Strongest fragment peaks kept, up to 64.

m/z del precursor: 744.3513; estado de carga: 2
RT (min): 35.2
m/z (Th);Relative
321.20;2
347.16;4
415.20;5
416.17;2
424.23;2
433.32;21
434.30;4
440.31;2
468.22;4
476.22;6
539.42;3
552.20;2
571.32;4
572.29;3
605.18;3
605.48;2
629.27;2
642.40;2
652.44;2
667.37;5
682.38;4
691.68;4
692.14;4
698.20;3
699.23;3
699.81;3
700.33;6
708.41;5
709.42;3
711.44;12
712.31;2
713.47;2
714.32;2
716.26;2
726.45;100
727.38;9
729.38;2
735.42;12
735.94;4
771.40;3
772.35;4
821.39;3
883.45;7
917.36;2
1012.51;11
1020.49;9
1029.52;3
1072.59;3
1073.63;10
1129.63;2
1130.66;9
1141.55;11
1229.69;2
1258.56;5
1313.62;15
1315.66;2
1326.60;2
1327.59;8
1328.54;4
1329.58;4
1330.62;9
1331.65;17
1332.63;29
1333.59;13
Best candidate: [TMTpro]-YAQSEEEGDR
Conf.: firm, 99%
Modified residues: a TMTpro tag on the N-terminus; Chemical formula: C55[13C]7H95N15[15N]2O25; Calculated mass: 1486.6861 Da; Precursor error: +1.3 ppm; From protein: Succinate dehydrogenase flavoprotein subunit (KY5_5206c, A0A291QFH3); Residues: 301-310; Protein's organism: Streptomyces formicae; Precursor neutral mass: 1486.688 Da
Fragment ions: a4 = 726.45, b9 = 1313.62, p-H2O 2+ = 735.42, b7 = 1141.55, b6 = 1012.51, y9 = 1020.49, b5 = 883.45, y4 = 476.22, b3 = 667.37, b1 = 468.22, y3 = 347.16, y5 = 605.18, y7 = 821.39, b2 = 539.42, a1 = 440.31, y6-H2O = 716.26

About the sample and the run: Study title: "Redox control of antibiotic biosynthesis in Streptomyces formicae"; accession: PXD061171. The biological material was derived from Streptomyces formicae. Conditions of this sample: material: whole-cell biomass; medium: SFM agar; time: 5 days growth. Proteins were proteolysed with trypsin. Instrument: Orbitrap Eclipse (fragmentation by CID). Fragments were measured at unit resolution, so match them within 0.5 m/z.